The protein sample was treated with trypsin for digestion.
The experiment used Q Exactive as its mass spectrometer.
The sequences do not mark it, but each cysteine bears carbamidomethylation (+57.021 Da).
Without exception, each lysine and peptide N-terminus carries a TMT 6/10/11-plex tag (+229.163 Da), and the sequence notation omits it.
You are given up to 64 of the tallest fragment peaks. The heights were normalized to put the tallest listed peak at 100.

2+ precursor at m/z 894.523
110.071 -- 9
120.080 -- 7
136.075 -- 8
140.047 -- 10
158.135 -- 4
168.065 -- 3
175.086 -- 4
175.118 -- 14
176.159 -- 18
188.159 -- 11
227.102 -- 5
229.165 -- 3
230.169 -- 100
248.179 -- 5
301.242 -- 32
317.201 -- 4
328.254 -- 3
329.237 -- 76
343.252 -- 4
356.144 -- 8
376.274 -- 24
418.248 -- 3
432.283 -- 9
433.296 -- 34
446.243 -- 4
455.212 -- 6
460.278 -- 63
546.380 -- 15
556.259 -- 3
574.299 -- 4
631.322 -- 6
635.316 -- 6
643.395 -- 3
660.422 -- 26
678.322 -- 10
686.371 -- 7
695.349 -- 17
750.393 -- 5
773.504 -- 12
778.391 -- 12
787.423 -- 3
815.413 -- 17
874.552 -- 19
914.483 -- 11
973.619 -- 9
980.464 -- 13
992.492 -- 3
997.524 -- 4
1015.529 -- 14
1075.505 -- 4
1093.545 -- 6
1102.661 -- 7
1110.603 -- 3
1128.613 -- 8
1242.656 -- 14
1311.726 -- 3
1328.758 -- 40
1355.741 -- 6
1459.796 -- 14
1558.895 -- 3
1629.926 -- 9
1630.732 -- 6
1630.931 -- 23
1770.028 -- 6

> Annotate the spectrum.
intact tag = 230.169 | b1 = 329.237 | b2 = 460.278 | y10 = 1328.758 | y2 = 433.296 | a1 = 301.242 | y4 = 660.422 | y1 = 376.274 | y6 = 874.552 | b5 = 815.413 | y3 = 546.380 | y11 = 1459.796 | b9 = 1242.656 | b7 = 1015.529 | y5 = 773.504 | b6 = 914.483 | a2 = 432.283 | y7 = 973.619 | b8 = 1128.613 | internal PEE = 356.144 | y8 = 1102.661 | b4 = 686.371 | internal PEEV = 455.212 | b10 = 1355.741 | internal PE = 227.102 | b7-18 = 997.524 | y4-17 = 643.395 | a5 = 787.423 | internal PEEVT = 556.259 | b8-18 = 1110.603 | y10-17 = 1311.726

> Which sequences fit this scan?
VMPEEVTINIGK
Reliability: 99%

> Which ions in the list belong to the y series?
y1, y2, y3, y4, y5, y6, y7, y8, y10 and y11.

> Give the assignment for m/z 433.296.
What appears at m/z 433.296 is y2, namely the last 2 residues (GK), charge 1+.

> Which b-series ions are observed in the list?
b1, b2, b4, b5, b6, b7, b8, b9 and b10.

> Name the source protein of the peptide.
DNA topoisomerase I (NEMVEDRAFT_v1g122680, A7SLG4), residues 115 to 126.